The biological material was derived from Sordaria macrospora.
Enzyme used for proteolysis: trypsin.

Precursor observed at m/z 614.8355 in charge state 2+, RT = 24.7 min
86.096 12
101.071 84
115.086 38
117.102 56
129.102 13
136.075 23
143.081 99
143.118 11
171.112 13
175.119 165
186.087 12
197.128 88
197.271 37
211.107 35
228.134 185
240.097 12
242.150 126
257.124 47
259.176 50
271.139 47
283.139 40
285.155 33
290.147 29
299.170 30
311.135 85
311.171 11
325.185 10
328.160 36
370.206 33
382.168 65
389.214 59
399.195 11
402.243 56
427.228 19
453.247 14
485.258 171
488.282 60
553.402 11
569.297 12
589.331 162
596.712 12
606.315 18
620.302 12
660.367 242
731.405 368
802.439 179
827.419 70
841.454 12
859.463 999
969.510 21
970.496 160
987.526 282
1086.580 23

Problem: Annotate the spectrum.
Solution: 101.071 is imm(Q) | 115.086 is a2 | 143.081 is b2 | 143.118 is internal AV-CO | 171.112 is internal AV | 175.119 is y1 | 186.087 is internal QG | 228.134 is internal VQ | 242.150 is b3 | 257.124 is internal QGA | 271.139 is internal GAAA | 285.155 is internal VQG | 290.147 is y2 | 299.170 is internal AVQ | 328.160 is internal QGAA | 370.206 is b4 | 389.214 is y3 | 427.228 is b5 | 485.258 is y10-H2O++ | 488.282 is y4 | 569.297 is b7 | 589.331 is y5 | 606.315 is parent-NH3++ | 660.367 is y6 | 731.405 is y7 | 802.439 is y8 | 841.454 is y9-H2O | 859.463 is y9 | 969.510 is y10-H2O | 970.496 is y10-NH3 | 987.526 is y10 | 1086.580 is y11

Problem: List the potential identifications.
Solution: AAVQGAAATVVDR - confident

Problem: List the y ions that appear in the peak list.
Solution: y1, y2, y3, y4, y5, y6, y7, y8, y9, y10 and y11.

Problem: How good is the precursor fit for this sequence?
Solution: The calculated value is m/z 614.8359, and the resulting error is -0.6 ppm.